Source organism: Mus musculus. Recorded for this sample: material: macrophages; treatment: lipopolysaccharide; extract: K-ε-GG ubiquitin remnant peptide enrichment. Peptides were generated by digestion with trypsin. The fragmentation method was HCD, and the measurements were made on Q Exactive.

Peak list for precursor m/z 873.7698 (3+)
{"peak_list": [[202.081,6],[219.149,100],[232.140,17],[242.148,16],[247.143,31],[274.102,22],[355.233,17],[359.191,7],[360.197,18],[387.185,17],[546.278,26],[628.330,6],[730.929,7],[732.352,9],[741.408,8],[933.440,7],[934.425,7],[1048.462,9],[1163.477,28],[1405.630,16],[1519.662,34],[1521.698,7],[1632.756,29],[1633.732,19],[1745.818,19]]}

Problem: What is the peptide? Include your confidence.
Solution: FVTGDIIQIINK[GG]DDSNWWQGR
Confidence: very high, 99%

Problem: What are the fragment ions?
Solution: y2 232.140, y3 360.197, y4 546.278, y5 732.352, y7 933.440, y8 1048.462, y9 1163.477, y10 1405.630, y11 1519.662, y12 1632.756, y13 1745.818, b2 247.143, a2 219.149, int SN 202.081, int IQ 242.148, int TGD 274.102, int IIQ 355.233, int TGDI 387.185

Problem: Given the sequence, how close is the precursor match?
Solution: Calculated m/z 873.7699 implies an error of -0.1 ppm.

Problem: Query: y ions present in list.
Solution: y2, y3, y4, y5, y7, y8, y9, y10, y11, y12 and y13.

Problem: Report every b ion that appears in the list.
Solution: b2.

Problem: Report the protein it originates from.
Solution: 55 kDa erythrocyte membrane protein (Mpp1, P70290), residues 186 to 206.